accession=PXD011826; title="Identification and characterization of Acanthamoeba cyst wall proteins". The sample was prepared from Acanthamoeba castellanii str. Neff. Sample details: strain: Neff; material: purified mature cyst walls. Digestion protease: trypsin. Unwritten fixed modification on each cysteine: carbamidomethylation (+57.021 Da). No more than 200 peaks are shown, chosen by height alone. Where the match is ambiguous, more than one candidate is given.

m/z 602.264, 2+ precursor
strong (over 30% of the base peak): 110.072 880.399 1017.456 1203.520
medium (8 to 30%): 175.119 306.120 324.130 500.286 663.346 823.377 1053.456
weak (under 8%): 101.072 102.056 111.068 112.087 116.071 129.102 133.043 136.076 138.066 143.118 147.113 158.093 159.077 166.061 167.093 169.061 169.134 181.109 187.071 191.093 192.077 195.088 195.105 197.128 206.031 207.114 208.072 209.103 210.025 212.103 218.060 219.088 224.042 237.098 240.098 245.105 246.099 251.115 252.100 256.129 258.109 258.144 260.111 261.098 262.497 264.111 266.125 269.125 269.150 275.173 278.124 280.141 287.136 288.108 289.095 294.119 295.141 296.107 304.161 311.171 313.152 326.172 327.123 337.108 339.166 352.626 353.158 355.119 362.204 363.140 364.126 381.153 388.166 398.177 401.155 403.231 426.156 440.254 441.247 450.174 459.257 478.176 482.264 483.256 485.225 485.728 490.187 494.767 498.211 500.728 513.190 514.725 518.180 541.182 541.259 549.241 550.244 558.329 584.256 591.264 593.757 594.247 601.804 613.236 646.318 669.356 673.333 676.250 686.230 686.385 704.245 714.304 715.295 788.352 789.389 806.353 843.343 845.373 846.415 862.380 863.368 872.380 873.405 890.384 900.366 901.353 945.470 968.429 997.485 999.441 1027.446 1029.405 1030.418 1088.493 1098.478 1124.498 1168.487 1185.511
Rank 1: DAHGCYPVER, probability 99%
Modifications: only the fixed ones; Monoisotopic mass: 1202.5139 Da; Explained intensity: 82%; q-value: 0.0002; Order not fixed by the main ion series: none
Annotated peaks: 102.06 (imm(E)); 110.07 (imm(H)); 112.09 (imm(R-NH3)); 133.04 (imm(C(cam))); 136.08 (imm(Y)); 158.09 (y1-NH3); 159.08 (a2); 167.09 (int HG-CO); 169.06 (b2-H2O); 169.13 (int PV-CO); 175.12 (y1); 181.11 (int AH-CO); 187.07 (b2); 195.09 (int HG); 197.13 (int PV); 209.10 (int AH); 218.06 (int GC); 266.13 (int AHG); 287.14 (y2-NH3); 304.16 (y2); 306.12 (b3-H2O); 324.13 (b3); 326.17 (int PVE); 352.63 (b6++); 353.16 (a4); 355.12 (int HGC); 363.14 (b4-H2O); 381.15 (b4); 401.16 (b7++); 403.23 (y3); 426.16 (int AHGC); 478.18 (int GCYP); 483.26 (y4-NH3); 500.29 (y4); 513.19 (a5); 518.18 (int HGCY); 541.18 (b5); 593.76 (precursor-NH3++); 646.32 (y5-NH3); 663.35 (y5); 676.25 (a6); 686.23 (b6-H2O); 704.25 (b6); 806.35 (y6-NH3); 823.38 (y6); 862.38 (y7-H2O); 863.37 (y7-NH3); 880.40 (y7); 900.37 (b8); 999.44 (y8-H2O); 1017.46 (y8); 1029.41 (b9); 1030.42 (b9 isotope); 1088.49 (y9); 1203.52 (precursor)